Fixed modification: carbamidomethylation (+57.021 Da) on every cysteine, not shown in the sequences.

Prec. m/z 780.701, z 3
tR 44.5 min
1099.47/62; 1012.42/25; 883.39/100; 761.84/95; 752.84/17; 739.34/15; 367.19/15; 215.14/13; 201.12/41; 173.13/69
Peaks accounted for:
883.39	y8
761.84	y14^2
173.13	a2
1099.47	y10
201.12	b2
1012.42	y9
752.84	y14-18^2
739.34	y6
215.14	int(TL)
Likeliest peptide: TVSTTLQSPPTQSEGSENYSAR (90%)
Mods: none | Monoisotopic mass: 2339.0877 Da | Cleavages seen: 6 of 21 | Order not shown by the fragments: T1-V2, S3-S8, P9-Q12, G15-S16, E17-R22

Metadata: The sample is from Solanum lycopersicum. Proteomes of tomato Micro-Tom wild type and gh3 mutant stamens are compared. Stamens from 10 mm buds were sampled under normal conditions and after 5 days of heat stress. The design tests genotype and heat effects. Sample details: strain: Micro-Tom; material: stamens from 10 mm floral buds. The digesting enzyme was trypsin. MS/MS acquired on Q Exactive.